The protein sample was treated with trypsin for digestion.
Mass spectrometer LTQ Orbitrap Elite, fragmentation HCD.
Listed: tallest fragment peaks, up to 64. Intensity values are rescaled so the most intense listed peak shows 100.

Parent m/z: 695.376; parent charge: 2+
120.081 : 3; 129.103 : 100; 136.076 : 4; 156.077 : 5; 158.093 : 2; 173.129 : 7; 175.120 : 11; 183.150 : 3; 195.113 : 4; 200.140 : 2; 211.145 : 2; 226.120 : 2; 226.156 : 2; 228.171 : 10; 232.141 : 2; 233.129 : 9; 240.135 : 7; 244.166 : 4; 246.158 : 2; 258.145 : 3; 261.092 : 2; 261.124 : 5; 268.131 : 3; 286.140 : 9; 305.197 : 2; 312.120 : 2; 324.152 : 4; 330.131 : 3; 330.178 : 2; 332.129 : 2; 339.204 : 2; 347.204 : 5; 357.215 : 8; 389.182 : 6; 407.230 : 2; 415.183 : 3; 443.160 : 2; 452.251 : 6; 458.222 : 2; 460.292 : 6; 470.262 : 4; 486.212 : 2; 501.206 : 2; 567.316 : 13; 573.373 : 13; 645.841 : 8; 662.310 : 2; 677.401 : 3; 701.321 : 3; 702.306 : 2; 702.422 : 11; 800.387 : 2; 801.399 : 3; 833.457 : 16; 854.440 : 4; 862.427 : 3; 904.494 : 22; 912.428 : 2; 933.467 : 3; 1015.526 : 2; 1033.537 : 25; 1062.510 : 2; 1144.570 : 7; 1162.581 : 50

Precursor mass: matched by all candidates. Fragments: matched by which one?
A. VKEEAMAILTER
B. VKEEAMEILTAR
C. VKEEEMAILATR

B, that is, VKEEAMEILTAR.

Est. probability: 99%
Matched peaks:
m/z 175.120: y1
m/z 246.158: y2
m/z 347.204: y3
m/z 460.292: y4
m/z 573.373: y5
m/z 702.422: y6
m/z 833.457: y7
m/z 904.494: y8
m/z 1033.537: y9
m/z 1162.581: y10
m/z 645.841: y11 2+
m/z 228.171: b2
m/z 357.215: b3
m/z 158.093: y1-NH3
m/z 330.178: y3-NH3
m/z 1015.526: y9-H2O
m/z 211.145: b2-NH3
m/z 339.204: b3-H2O
m/z 240.135: int. KE-H2O
m/z 258.145: int. KE
m/z 261.092: int. ME
m/z 312.120: int. EEA-H2O
m/z 330.131: int. EEA
m/z 332.129: int. EAM
Probable co-eluting peptide: QSLEASLAETEGR (2+), giving y2 232.141, y6 662.310, y8 862.427, y9 933.467, y10 1062.510